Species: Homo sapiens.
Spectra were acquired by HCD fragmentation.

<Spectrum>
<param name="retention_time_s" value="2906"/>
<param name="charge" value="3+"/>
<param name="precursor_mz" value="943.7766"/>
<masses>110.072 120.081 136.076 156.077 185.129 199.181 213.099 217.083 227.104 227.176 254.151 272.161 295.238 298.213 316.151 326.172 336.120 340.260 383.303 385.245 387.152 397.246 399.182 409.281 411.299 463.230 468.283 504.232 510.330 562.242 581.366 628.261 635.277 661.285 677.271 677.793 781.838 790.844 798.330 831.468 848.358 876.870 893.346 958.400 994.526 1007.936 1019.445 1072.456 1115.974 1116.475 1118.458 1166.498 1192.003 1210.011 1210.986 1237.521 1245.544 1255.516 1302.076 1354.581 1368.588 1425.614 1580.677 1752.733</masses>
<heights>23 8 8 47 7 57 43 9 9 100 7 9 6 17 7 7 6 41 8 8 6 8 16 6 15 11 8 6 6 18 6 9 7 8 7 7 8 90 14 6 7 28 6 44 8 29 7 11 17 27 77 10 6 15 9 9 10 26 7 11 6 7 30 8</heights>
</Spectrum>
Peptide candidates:
1) LLLASTSEVYGDPEVHPQSEDYWGH, 99%
Formula: C127H181N31O43 | Monoisotopic mass: 2828.2930 Da | Mass error: +5.3 ppm | Organism: Homo sapiens | Measured neutral mass: 2828.308 Da | Stretches of unproven order: P13-E14, P17-Q18, S19-E20
Annotated peaks:
227.176: b2+
790.844: y13++
1118.458: y9+
199.181: a2+
156.077: y1+
958.400: y16++
213.099: y2+
340.260: b3+
1580.677: y13+
1007.936: y17++
876.870: y15++
1116.475: y19++ 13C
1255.516: y10+
110.072: imm. H
562.242: y4+
298.213: int(LLA)
1115.974: y19++
399.182: y3+
411.299: b4+
1210.011: y21++
463.230: int(PEVH)
1354.581: y11+
1072.456: y18++
1166.498: y20++
227.104: int(PE)
628.261: y10++
217.083: int(SE)
272.161: int(LAS)
383.303: a4+
1752.733: y15+
781.838: y13-H2O++
136.076: imm. Y
385.245: int(LLAS)
185.129: int(LA)
848.358: y14++
326.172: int(PEV)
316.151: int(SEV)
677.271: y5+
254.151: int(LAS-H2O)
677.793: y11++
1302.076: y23++
581.366: b6-H2O+
336.120: int(YGD)
893.346: y7+